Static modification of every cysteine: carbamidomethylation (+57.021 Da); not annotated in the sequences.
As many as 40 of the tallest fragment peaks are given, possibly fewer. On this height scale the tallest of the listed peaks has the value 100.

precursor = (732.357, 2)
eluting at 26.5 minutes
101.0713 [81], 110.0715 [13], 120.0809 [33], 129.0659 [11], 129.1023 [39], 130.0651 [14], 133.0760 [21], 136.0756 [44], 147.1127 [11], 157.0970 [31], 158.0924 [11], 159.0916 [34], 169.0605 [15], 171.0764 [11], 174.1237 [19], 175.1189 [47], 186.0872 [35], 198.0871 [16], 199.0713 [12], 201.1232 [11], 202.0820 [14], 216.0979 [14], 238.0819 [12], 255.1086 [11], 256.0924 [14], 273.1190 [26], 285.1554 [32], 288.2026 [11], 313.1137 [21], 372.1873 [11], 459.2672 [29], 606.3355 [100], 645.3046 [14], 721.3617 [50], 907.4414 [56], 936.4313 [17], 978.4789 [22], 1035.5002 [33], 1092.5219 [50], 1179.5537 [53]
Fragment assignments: 175.1189 -> y1 +R; 288.2026 -> y2 +I; 459.2672 -> y4 +GN; 606.3355 -> y5 +F; 721.3617 -> y6 +D; 907.4414 -> y7 +W; 978.4789 -> y8 +A; 1035.5002 -> y9 +G; 1092.5219 -> y10 +G; 1179.5537 -> y11 +S; 157.0970 -> b2 +VG; 285.1554 -> b3 +Q; 372.1873 -> b4 +S; 158.0924 -> y1-17; 645.3046 -> y12-18^2; 129.1023 -> a2; 129.0659 -> internal GA; 186.0872 -> internal GQ; 198.0871 -> internal QS-18; 202.0820 -> internal SGG; 216.0979 -> internal QS; 255.1086 -> internal GQS-18; 273.1190 -> internal GQS; 101.0713 -> imm. Q; 120.0809 -> imm. F; 159.0916 -> imm. W
Sequence: VGQSGGAWDFGNIR (99%)
Modifications: none; Formula: C64H94N20O20; Calculated monoisotopic mass: 1462.6953 Da; Share of listed intensity explained: 79%; Backbone bonds with an ion: 11 of 13; Precursor neutral mass: 1462.699 Da; Order not fixed by the main ion series: V1-G2, G11-N12

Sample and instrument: Digestion: trypsin. Fragment spectra were generated by HCD and measured on Q Exactive.